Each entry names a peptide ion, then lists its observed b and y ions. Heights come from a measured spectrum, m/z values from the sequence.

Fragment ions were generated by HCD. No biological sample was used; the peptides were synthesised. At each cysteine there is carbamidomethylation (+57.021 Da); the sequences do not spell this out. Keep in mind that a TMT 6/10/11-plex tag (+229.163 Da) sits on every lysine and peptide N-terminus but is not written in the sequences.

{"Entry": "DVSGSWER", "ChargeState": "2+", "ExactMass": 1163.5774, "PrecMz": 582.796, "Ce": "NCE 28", "m_z": [175.119,304.162,345.197,444.266,490.241,531.298,577.273,588.319,634.294,675.351,721.326,820.395,861.430,990.473], "abundance": [1.00,0.06,0.54,0.19,0.06,0.16,0.04,0.28,0.09,0.92,0.26,0.77,0.37,0.38], "annotation": ["y1","y2","b1","b2","y3","b3","y4","b4","y5","b5","y6","y7","b6","b7"]}

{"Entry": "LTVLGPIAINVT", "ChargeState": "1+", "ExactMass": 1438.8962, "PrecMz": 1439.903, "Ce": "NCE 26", "m_z": [343.254,444.302,543.370,656.454,713.476,727.435,784.456,810.529,897.540,923.613,994.650,996.609,1097.656,1107.734,1221.777,1320.845], "abundance": [0.04,0.06,0.24,0.53,0.34,0.10,0.09,0.02,0.10,0.48,0.70,0.02,0.03,0.99,0.49,1.00], "annotation": ["b1","b2","b3","b4","b5","y7","y8","b6","y9","b7","b8","y10","y11","b9","b10","b11"]}

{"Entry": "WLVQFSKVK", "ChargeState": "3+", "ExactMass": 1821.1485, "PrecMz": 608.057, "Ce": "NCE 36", "m_z": [376.276,416.250,416.805,460.321,475.344,529.334,533.855,597.884,628.402,647.418,674.413,703.960,723.947,756.461,903.529,919.634,990.561,1066.703,1194.761,1293.829], "abundance": [0.51,0.63,0.10,0.18,0.26,0.48,0.27,0.45,0.39,0.66,0.27,1.00,0.27,0.29,0.11,0.19,0.06,0.21,0.19,0.08], "annotation": ["y1","b1","y3++","y4++","y2","b2","y5++","y6++","b3","y7++","b7++","y8++","b8++","b4","b5","y4","b6","y5","y6","y7"]}

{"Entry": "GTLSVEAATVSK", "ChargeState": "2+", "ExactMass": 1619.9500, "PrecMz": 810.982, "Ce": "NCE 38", "m_z": [287.192,376.276,388.239,463.308,501.323,562.376,588.355,663.424,687.424,734.461,805.498,816.466,887.504,934.541,958.541,1033.609,1059.588,1120.641,1158.657,1233.725,1245.689,1334.773], "abundance": [0.36,0.66,0.72,0.97,0.63,0.41,1.00,0.55,0.44,0.43,0.55,0.98,0.63,0.46,0.46,0.21,0.31,0.31,0.08,0.12,0.08,0.04], "annotation": ["b1","y1","b2","y2","b3","y3","b4","y4","b5","y5","y6","b6","b7","y7","b8","y8","b9","y9","b10","y10","b11","y11"]}

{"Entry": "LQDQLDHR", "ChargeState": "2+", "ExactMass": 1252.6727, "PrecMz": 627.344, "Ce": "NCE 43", "m_z": [175.119,312.178,343.254,427.205,471.313,540.289,586.340,668.347,714.398,827.482,911.433,942.509], "abundance": [0.44,1.00,0.16,0.01,0.08,0.01,0.27,0.07,0.13,0.04,0.02,0.21], "annotation": ["y1","y2","b1","y3","b2","y4","b3","y5","b4","b5","y7","b6"]}

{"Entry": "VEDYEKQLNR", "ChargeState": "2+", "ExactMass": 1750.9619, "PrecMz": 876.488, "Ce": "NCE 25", "m_z": [175.119,289.162,329.239,402.246,444.285,458.281,530.305,573.308,590.338,647.851,712.373,736.371,789.432,865.414,887.562,1016.605,1179.668,1222.672,1294.695,1423.738,1463.815,1577.858], "abundance": [0.21,0.06,0.17,0.04,0.05,0.21,0.08,1.00,0.75,0.16,0.04,0.05,0.10,0.29,0.28,0.06,0.95,0.05,0.18,0.19,0.04,0.16], "annotation": ["y1","y2","b1","y3","y5++","b2","y4","b3","y7++","y8++","y9++","b4","b9++","b5","y5","y6","y7","b6","y8","y9","b8","b9"]}